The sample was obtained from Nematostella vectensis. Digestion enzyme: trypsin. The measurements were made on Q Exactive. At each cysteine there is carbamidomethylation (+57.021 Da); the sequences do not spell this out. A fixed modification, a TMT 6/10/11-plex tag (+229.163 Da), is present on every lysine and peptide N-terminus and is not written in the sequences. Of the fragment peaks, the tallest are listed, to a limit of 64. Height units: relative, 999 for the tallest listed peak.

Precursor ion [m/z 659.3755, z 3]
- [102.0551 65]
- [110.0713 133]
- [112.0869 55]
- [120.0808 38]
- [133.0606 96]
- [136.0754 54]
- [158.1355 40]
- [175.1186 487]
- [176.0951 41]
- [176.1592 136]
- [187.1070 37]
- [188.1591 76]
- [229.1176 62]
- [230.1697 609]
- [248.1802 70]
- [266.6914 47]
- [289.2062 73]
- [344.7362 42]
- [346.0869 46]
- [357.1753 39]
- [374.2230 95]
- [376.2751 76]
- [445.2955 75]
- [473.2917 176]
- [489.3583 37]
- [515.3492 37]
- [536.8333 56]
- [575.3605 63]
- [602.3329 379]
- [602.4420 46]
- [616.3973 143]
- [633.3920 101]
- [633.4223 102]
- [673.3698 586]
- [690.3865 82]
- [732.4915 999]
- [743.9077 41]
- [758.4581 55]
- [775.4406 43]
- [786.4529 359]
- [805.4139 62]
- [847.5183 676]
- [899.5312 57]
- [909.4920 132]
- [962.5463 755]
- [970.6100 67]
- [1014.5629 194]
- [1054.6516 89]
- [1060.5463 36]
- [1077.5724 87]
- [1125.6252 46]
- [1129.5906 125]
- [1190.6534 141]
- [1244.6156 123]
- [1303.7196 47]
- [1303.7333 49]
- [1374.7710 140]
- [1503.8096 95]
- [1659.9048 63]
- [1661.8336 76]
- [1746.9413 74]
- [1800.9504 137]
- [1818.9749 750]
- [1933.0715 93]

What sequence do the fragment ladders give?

The precursor, m/z 659.3755 with charge state 3+, has neutral mass 1975.105 Da.

Stepping through the y ions from the C-terminus, beginning from water plus a proton (19.018):
y1 175.1186: +156.1008 = R
y3 633.4223: +458.3037 = a mass that would fit K(+229.16) + T
y4 732.4915: +99.0692 = V
y5 847.5183: +115.0268 = D
y6 962.5463: +115.0280 = D
y7 1077.5724: +115.0261 = D
y8 1190.6534: +113.0810 = L/I
y9 1303.7333: +113.0799 = L/I
y10 1374.7710: +71.0377 = A
y11 1503.8096: +129.0386 = E
y 1659.9048: +156.0952 = a mass that would fit R, or G + V
The last y ion falls 316.21 short of MH+, which corresponds to S with the terminal +229.16

From the N-terminus, the b series, with one proton (1.007) as its origin:
b2 374.2230: +373.2157 = a mass that would fit G + S, after taking off the terminal +229.16
b3 473.2917: +99.0687 = V
b4 602.3329: +129.0412 = E
b5 673.3698: +71.0369 = A
b6 786.4529: +113.0831 = L/I
b7 899.5312: +113.0783 = L/I
b8 1014.5629: +115.0317 = D
b9 1129.5906: +115.0277 = D
b10 1244.6156: +115.0250 = D

Across the two ladders, b 374.2230 to the complement of y 1659.9048: 57.01 = G

Partial sequence: SGVEALLDDDV[458.3037 Da]R. Each L may be isoleucine.

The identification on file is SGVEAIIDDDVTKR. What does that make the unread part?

458.3037 = TK[TMT6plex] (calculated 458.306)
Whole peptide: calculated 1975.099 Da, measured 1975.105.

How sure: firm, 99%
Matched peaks: 102.0551 is immonium E, 112.0869 is immonium R-NH3, 175.1186 is y1, 229.1176 is internal VE, 230.1697 is tag ion, 266.6914 is y2^2+, 289.2062 is a1, 346.0869 is internal DDD, 357.1753 is internal GVEA, 374.2230 is b2, 445.2955 is a3, 473.2917 is b3, 515.3492 is y2-NH3, 602.3329 is b4, 616.3973 is y3-NH3, 633.4223 is y3, 673.3698 is b5, 732.4915 is y4, 758.4581 is a6, 786.4529 is b6, 847.5183 is y5, 899.5312 is b7, 962.5463 is y6, 1014.5629 is b8, 1060.5463 is y7-NH3, 1077.5724 is y7, 1129.5906 is b9, 1190.6534 is y8, 1244.6156 is b10, 1303.7333 is y9, 1374.7710 is y10, 1503.8096 is y11, 1659.9048 is y13